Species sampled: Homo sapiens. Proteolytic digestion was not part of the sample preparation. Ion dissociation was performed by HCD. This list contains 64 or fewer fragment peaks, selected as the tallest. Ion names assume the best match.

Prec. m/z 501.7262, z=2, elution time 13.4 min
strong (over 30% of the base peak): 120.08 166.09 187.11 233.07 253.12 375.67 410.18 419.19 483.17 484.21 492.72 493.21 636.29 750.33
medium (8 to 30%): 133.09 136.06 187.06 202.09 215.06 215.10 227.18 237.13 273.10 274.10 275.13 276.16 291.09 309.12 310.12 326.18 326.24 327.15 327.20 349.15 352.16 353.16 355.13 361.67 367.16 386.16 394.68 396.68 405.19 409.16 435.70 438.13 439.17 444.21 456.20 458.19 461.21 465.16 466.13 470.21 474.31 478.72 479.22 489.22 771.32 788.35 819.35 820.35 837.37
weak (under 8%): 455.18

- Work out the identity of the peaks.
  y1+ +F: 166.09
y2+ +S: 253.12
y3+ +N: 367.16
y6+ +HHF: 788.35
y6++: 394.68
y7++ +V: 444.21
b2+ +DV: 215.10
b3+ +H: 352.16
b4+ +H: 489.22
b5+ +F: 636.29
b6+ +N: 750.33
b6++: 375.67
b7+ +S: 837.37
b7++: 419.19
y3-H2O+: 349.15
y6-NH3+: 771.32
y6-NH3++: 386.16
y7-NH3++: 435.70
b7-H2O+: 819.35
b7-H2O++: 410.18
a2+: 187.11
precursor-H2O++: 492.72
precursor-NH3++: 493.21
internal-VH: 237.13
internal-HH: 275.13
immonium F: 120.08
b3+ M+1: 353.16
b7-H2O+ M+1: 820.35

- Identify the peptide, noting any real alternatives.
  DVHHFNSF
ID confidence: 0.99

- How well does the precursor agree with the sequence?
  The calculated m/z is 501.7250, so the error is +2.3 ppm.

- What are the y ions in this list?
  y1, y2, y3, y6 and y7.

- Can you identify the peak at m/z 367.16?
  m/z 367.16 is identified as y3+, representing the last 3 residues (NSF), charge 1+.

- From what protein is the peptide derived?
  N-sulphoglucosamine sulphohydrolase (SGSH, P51688), residues 94 to 101.